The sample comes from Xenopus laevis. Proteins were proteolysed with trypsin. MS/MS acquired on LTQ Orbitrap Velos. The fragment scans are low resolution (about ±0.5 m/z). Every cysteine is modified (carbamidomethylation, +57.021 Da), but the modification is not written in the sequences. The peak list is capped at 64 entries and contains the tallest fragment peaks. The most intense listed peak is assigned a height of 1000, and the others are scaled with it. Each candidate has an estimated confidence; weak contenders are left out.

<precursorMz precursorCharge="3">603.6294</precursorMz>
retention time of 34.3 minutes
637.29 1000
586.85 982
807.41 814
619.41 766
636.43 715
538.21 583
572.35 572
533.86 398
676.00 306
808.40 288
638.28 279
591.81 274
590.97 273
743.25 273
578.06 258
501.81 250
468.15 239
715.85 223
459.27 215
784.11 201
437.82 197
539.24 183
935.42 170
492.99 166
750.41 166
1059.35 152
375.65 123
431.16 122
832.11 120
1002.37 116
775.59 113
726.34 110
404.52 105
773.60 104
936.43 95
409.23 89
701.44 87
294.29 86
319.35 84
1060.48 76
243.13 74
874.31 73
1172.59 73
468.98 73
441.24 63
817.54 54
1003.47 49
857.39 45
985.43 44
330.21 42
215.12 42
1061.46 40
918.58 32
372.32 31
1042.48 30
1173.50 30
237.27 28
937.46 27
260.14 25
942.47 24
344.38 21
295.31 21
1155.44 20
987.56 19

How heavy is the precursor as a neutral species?
Neutral mass = 3 × (m/z − 1.00728) = 1807.866 Da.

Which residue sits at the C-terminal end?
Lysine, i.e. K.

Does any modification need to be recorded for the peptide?
Nope.

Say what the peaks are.
294.29,y2 +FK
409.23,y3 +D
538.21,y4 +E
637.29,y5 +V
319.35,y5²⁺
750.41,y6 +L
375.65,y6²⁺
807.41,y7 +G
935.42,y8 +Q
468.15,y8²⁺
533.86,y9²⁺ +M
590.97,y10²⁺ +N
619.41,y11²⁺ +G
676.00,y12²⁺ +L
784.11,y14²⁺ +SE
243.13,b2 +LE
330.21,b3 +S
572.35,b5 +EL
743.25,b7 +GN
874.31,b8 +M
437.82,b8²⁺
1002.37,b9 +Q
501.81,b9²⁺
1059.35,b10 +G
1172.59,b11 +L
586.85,b11²⁺
636.43,b12²⁺ +V
832.11,b15²⁺ +EDF
441.24,b4-H2O
726.34,b7-NH3
857.39,b8-NH3
985.43,b9-NH3
492.99,b9-H2O²⁺
1042.48,b10-NH3
215.12,a2
431.16,a4
459.27,b4 or y8-H2O²⁺
539.24,y4 isotope
638.28,y5 isotope
808.40,y7 isotope
936.43,y8 isotope
1003.47,b9 isotope
1060.48,b10 isotope
1173.50,b11 isotope

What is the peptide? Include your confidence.
LESELGNMQGLVEDFK (99%)

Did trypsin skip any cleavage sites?
No site was missed.

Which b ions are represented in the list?
b2, b3, b5, b7, b8, b9, b10, b11, b12 and b15.

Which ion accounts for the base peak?
It is y5 at m/z 637.29: the last 5 residues (VEDFK), charge 1+.

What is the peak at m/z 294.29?
That's y2 at m/z 294.29, in other words the last 2 residues (FK), charge 1+.